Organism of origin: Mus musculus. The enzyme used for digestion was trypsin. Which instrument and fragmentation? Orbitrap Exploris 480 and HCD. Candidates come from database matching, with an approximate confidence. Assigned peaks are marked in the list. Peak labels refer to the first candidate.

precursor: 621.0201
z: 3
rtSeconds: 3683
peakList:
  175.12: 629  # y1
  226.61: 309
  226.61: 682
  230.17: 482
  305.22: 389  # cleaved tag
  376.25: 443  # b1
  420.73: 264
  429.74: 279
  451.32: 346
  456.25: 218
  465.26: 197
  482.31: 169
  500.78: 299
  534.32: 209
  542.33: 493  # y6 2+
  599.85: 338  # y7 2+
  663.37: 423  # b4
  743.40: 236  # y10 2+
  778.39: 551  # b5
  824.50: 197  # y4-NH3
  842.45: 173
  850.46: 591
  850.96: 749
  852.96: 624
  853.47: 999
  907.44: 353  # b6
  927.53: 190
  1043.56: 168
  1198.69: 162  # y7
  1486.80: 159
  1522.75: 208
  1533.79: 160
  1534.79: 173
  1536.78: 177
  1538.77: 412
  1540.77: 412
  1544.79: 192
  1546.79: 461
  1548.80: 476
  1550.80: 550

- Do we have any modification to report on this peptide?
  The answer is yes: a TMTpro tag on the N-terminus and a TMTpro tag on K10.

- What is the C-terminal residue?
  Arginine, written R.

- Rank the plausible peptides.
  [+304.2071]-ATADDELSFK[+304.2071]R (0.99)

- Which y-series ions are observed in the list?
  y1, y6, y7 and y10.

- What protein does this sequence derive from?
  Growth factor receptor-bound protein 2 (Grb2, Q60631), residues 11 to 21.

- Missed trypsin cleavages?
  Missed cleavage count: 1; located after K10.